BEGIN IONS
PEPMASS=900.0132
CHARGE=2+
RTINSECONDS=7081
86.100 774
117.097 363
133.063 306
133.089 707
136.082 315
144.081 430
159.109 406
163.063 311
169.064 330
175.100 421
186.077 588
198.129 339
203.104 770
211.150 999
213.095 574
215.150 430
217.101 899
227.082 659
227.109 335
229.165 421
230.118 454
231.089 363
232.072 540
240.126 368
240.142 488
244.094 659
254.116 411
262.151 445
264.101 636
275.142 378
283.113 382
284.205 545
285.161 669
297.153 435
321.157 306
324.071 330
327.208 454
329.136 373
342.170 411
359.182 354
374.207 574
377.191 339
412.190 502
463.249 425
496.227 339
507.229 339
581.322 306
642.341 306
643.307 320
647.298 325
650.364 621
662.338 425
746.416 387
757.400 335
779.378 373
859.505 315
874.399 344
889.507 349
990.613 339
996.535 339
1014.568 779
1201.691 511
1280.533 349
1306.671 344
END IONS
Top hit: GIIPIYEPGLTELVER
Conf.: low, 60%
Also possible: anything else (low, 40%)
Peak annotations: 284.205 [b3]; 746.416 [y6]; 859.505 [y7]; 996.535 [y9-NH3]

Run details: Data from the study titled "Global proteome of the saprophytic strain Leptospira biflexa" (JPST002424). The sample: organism: Leptospira biflexa; strain: serovar Patoc strain Patoc 1 (Paris); fraction: gel section 9. The proteins were cleaved with trypsin. Data acquired on Q Exactive.